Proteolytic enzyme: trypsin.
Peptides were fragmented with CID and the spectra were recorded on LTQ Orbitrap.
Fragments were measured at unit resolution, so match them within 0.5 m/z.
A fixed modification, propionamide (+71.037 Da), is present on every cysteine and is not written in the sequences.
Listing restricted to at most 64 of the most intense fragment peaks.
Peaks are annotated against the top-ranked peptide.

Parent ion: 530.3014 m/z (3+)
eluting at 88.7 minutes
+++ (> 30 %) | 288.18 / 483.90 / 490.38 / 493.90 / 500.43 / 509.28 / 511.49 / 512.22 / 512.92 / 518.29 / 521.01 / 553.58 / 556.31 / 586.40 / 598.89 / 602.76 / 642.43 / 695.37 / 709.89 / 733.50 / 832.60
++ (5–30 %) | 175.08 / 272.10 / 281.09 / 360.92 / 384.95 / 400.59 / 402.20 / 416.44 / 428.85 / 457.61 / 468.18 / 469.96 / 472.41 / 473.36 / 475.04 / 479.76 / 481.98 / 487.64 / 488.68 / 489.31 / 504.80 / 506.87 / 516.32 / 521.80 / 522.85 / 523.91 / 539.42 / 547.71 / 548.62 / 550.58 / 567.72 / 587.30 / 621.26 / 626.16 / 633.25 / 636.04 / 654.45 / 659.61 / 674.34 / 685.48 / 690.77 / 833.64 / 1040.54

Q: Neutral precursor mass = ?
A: The calculation (m/z − 1.00728) × 3 returns 1587.882 Da.

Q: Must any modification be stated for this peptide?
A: Negative.

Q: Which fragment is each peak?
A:
  175.08 y1 +R
  288.18 y2 +L
  553.58 y10^2
  602.76 y11^2 +V
  659.61 y12^2 +L
  709.89 y13^2 +T
  511.49 y14^3 +I
  272.10 b3 +GIT
  642.43 b7
  472.41 b10^2 +STL
  1040.54 b11-18
  521.01 b11-18^2

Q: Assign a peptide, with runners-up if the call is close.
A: GITLVSASTLDKDLR
Est. probability: 0.98

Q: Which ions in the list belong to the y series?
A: y1, y2, y10, y11, y12, y13 and y14.

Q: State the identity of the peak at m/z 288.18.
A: The m/z 288.18 peak is y2, meaning the last 2 residues (LR), charge 1+.